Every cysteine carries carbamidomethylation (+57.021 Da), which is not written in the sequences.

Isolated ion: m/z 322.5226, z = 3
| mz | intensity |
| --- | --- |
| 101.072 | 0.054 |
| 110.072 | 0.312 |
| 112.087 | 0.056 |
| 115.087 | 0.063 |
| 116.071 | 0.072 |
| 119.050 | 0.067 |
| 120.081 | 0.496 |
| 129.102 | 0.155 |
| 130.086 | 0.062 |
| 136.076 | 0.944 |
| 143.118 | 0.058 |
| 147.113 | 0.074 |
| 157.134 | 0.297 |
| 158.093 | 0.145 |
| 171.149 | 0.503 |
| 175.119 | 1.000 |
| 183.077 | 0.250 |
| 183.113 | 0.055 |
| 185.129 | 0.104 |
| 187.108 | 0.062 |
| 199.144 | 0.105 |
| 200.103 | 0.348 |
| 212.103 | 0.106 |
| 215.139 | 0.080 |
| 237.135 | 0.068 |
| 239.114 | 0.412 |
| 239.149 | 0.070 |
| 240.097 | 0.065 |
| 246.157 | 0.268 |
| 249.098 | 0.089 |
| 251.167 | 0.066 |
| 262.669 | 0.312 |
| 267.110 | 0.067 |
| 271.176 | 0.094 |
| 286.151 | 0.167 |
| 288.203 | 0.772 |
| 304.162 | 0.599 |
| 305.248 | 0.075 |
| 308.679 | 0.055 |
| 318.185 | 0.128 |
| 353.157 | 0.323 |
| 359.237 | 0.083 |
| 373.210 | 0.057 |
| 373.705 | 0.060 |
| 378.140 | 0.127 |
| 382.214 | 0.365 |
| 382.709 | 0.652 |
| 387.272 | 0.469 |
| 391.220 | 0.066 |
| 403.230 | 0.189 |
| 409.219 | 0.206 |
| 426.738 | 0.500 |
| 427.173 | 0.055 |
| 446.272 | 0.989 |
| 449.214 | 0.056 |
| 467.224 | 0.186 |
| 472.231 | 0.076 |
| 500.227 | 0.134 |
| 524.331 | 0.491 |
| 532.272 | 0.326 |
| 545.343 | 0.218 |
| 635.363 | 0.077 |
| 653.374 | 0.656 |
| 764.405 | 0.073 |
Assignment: LAQEHVLR
Assignment confidence: almost certain, 99%
Calculated mass: 964.5454 Da
Intensity explained: 50%
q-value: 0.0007
Species: Burkholderia thailandensis
Peak identities:
imm(Q) 101.072
imm(H) 110.072
imm(R-NH3) 112.087
a2 157.134
y1-NH3 158.093
y1 175.119
b2 185.129
int AQ 200.103
int HV 237.135
int EH-CO 239.114
int EH-H2O 249.098
y4^2 262.669
int EH 267.110
y2-NH3 271.176
y2 288.203
y5-H2O^2 318.185
y6-H2O^2 382.214
y6-NH3^2 382.709
y3 387.272
y6^2 391.220
y7^2 426.738
y4 524.331
y5-H2O 635.363
y5 653.374
y6-NH3 764.405

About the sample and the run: The study covers Homo sapiens and Burkholderia thailandensis. Proteins were proteolysed with trypsin. The mass spectrometer was Q Exactive.